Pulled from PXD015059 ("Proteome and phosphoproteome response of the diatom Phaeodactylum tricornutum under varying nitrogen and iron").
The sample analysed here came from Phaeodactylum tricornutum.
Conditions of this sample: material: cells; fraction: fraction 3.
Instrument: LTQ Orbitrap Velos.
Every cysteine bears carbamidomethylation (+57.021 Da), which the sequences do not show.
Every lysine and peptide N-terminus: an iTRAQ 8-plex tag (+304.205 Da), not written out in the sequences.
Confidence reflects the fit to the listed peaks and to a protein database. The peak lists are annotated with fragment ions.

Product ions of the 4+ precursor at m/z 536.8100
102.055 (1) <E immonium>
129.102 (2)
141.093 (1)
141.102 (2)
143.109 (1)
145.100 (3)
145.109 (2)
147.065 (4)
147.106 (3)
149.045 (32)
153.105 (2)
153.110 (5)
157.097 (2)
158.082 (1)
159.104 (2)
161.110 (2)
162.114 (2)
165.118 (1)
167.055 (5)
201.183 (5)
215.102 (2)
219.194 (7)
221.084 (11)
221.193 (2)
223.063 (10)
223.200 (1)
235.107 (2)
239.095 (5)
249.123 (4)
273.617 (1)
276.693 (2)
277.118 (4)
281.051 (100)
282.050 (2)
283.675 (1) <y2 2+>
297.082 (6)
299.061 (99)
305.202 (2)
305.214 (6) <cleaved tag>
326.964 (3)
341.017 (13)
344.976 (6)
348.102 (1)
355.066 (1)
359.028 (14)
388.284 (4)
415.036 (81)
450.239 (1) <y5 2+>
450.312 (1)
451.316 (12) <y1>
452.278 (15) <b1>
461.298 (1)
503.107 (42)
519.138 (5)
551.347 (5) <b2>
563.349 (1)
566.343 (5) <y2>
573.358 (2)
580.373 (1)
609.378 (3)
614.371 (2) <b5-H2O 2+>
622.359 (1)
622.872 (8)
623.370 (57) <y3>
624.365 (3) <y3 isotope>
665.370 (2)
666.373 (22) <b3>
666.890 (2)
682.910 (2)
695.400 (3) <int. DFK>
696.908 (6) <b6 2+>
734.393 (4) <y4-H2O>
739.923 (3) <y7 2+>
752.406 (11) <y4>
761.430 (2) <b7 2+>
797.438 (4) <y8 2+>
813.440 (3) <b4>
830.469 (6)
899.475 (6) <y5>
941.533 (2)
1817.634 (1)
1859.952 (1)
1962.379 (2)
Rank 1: FVDFKFEGDK
ID confidence: 0.99
Alternatives: none
PTMs: only the fixed ones
Molecular formula: C80[13C]21H154N21[15N]3O26
Precursor error: +1.3 ppm
Intensity explained: 24%
Bonds covered: 9 of 9
Precursor neutral mass: 2143.211 Da